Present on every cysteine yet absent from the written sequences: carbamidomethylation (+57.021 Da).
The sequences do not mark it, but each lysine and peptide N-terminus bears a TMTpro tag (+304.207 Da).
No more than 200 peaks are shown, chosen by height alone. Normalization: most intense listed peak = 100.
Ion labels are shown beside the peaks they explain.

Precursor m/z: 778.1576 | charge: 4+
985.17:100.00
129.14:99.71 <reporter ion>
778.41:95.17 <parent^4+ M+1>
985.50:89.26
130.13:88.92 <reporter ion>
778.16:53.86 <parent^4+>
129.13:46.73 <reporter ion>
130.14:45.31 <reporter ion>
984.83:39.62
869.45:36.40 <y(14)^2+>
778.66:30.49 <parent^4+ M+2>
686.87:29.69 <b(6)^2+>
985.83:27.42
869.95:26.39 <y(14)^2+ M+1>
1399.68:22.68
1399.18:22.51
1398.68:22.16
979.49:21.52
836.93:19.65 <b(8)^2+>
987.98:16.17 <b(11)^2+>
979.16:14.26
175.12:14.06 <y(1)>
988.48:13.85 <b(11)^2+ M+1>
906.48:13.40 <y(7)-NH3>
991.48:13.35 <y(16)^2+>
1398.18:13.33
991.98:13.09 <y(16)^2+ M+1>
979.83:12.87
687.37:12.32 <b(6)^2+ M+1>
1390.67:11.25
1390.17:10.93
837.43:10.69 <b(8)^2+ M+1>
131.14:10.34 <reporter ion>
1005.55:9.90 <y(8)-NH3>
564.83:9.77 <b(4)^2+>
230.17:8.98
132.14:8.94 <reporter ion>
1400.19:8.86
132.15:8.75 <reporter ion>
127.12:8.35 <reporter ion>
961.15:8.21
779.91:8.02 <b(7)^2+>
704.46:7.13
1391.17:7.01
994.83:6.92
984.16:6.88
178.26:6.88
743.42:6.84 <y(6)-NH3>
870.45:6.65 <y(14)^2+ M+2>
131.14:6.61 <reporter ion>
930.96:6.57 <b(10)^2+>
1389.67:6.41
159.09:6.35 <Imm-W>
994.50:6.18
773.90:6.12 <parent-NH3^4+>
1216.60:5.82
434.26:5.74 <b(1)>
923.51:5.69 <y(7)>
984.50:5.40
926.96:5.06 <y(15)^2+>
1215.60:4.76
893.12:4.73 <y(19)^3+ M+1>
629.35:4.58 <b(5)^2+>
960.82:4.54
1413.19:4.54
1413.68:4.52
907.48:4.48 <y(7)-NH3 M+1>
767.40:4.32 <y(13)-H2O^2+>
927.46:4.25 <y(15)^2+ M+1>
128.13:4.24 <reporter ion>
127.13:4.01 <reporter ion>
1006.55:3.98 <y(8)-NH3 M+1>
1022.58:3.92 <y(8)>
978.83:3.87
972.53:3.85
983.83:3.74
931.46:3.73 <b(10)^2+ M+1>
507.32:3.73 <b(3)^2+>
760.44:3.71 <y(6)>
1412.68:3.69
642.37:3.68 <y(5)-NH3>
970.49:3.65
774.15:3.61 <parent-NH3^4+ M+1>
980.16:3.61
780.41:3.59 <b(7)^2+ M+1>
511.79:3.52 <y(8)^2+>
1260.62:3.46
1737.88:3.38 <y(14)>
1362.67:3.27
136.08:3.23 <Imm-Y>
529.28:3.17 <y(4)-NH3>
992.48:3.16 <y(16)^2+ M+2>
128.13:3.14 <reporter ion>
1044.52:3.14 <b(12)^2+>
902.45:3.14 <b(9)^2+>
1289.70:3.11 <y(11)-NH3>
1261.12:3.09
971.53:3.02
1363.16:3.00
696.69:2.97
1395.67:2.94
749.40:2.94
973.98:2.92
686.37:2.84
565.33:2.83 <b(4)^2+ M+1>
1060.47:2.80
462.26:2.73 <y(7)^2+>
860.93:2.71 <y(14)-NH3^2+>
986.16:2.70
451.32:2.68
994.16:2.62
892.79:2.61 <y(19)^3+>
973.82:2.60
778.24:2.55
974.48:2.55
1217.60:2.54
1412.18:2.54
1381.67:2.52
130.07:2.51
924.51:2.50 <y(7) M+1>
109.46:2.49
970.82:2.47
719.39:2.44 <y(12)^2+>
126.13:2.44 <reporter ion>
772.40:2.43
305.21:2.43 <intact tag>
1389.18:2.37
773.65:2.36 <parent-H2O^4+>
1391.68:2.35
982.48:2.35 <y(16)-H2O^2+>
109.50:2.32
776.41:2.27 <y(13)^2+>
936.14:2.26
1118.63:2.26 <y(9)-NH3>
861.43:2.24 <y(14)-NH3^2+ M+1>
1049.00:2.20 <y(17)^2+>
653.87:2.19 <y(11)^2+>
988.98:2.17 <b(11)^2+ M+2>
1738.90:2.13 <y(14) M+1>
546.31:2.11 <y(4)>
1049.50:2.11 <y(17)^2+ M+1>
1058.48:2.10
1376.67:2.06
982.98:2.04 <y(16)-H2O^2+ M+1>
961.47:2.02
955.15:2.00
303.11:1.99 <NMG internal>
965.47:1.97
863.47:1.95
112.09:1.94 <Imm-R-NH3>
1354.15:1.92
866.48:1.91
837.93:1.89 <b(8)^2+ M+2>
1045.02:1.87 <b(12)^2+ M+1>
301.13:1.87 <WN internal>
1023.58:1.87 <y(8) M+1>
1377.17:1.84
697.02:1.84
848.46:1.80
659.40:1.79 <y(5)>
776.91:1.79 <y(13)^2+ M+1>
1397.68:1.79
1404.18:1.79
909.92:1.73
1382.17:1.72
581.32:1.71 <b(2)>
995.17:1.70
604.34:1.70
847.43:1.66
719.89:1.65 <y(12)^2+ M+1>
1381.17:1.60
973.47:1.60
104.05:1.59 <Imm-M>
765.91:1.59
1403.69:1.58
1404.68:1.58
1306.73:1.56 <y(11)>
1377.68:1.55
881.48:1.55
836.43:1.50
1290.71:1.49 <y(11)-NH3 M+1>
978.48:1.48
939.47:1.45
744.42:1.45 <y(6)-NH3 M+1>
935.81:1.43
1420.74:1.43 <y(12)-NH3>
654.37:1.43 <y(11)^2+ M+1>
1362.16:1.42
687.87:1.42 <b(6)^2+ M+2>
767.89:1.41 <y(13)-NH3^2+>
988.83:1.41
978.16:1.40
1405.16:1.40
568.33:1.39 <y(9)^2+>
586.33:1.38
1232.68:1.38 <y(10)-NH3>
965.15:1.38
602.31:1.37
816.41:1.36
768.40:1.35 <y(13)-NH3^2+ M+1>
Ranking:
- EFKDEDWNMGNIVYTLTNRR (0.99)
Modified residues: only the fixed ones
Error: +2.1 ppm
Share of listed intensity explained: 59%
Bond coverage: 17 of 19
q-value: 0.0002
Order not fixed by the main ion series: T17-R19

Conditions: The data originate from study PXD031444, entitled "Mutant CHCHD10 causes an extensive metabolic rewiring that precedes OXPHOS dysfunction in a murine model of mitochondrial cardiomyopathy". Sample organism: Mus musculus. Experimental condition: material: heart. The digesting enzyme was trypsin. Instrument: Orbitrap Fusion Lumos, HCD.